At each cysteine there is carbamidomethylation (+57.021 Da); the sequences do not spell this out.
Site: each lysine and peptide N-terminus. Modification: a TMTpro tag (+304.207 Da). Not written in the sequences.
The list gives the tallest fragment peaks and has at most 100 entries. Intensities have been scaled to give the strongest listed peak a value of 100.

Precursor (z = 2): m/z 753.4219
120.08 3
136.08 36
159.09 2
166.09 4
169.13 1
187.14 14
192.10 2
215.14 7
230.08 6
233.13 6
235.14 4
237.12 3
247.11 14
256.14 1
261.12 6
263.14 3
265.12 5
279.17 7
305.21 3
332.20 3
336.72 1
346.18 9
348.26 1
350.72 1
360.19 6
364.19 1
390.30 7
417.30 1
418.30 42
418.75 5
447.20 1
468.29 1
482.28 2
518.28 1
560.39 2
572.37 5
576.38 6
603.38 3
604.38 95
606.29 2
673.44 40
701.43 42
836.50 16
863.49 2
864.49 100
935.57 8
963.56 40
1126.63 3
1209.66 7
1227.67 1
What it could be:
1) IWPYVYTLF	confident, 99%
Mods: only the fixed ones | Chemical formula: C72[13C]7H109N11[15N]2O16 | Calculated mass: 1504.8291 Da | Precursor error: +0.1 ppm | Intensity explained: 93% | Bonds covered: 8 of 8 | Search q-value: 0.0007 | From protein: Adenylate kinase 4, mitochondrial (Ak4, Q9WUS0) | Species: Rattus norvegicus | Precursor neutral mass: 1504.829 Da | Peptide ends: one end was not made by the enzyme | Order taken from the database: none
Identified fragments: imm(F) = 120.08 | imm(Y) = 136.08 | imm(W) = 159.09 | y1 = 166.09 | internal TL-CO = 187.14 | internal TL = 215.14 | internal PY-CO = 233.13 | internal YV-CO = 235.14 | internal YT-CO = 237.12 | internal YT-H2O = 247.11 | internal PY = 261.12 | internal YV = 263.14 | internal YT = 265.12 | y2 = 279.17 | intact tag = 305.21 | internal VYT-H2O = 346.18 | internal PYV = 360.19 | internal VYT = 364.19 | a1 = 390.30 | b1 = 418.30 | internal WPY = 447.20 | a2 = 576.38 | b2 = 604.38 | a3 = 673.44 | b3 = 701.43 | a4 = 836.50 | b4 = 864.49 | a5 = 935.57 | b5 = 963.56 | b6 = 1126.63 | b7-H2O = 1209.66 | b7 = 1227.67

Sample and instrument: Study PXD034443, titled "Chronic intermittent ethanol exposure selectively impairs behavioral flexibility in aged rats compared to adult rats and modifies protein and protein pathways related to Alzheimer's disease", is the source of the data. Organism: Rattus norvegicus. Conditions of this sample: material: hippocampus; time: aged (70 weeks old at start); tmt mix: ethanol gavage and water gavage rats; fraction: 2. Digestion enzyme: trypsin. Data acquired on Q Exactive HF.